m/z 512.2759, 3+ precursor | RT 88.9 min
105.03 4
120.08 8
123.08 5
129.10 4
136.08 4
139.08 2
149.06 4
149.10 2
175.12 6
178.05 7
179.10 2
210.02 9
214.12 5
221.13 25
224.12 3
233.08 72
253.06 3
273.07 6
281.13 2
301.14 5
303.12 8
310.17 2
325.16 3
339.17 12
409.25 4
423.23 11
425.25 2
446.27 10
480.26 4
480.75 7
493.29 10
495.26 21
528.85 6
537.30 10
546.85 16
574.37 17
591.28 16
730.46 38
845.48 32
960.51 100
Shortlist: {"TFGGVIDDGVKAVTR": "90%"}
Theoretical neutral mass: 1533.8151 Da
Explained intensity: 51%
Backbone bonds with an ion: 7 of 14
From protein: SAC domain-containing protein (CHLRE_09g388750v5, A0A2K3DDN4)
Organism: Chlamydomonas reinhardtii
Neutral mass: 1533.806 Da
Order taken from the database: T1-V5, G9-V10, A12-T14
Fragment assignments: 175.12 [y1]; 446.27 [y4]; 574.37 [y5]; 730.46 [y7]; 845.48 [y8]; 960.51 [y9]; 480.75 [y9^2]; 537.30 [y10^2]; 221.13 [a2]; 214.12 [int(GGV)]; 120.08 [imm(F)]

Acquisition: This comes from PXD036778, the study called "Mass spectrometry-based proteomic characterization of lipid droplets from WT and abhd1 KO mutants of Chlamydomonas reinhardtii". Source organism: Chlamydomonas reinhardtii. Experimental condition: material: isolated lipid droplets; treatment: nitrogen starvation; genotype: abhd1-1 knockout. Protease used: trypsin. The experiment used Q Exactive HF as its mass spectrometer.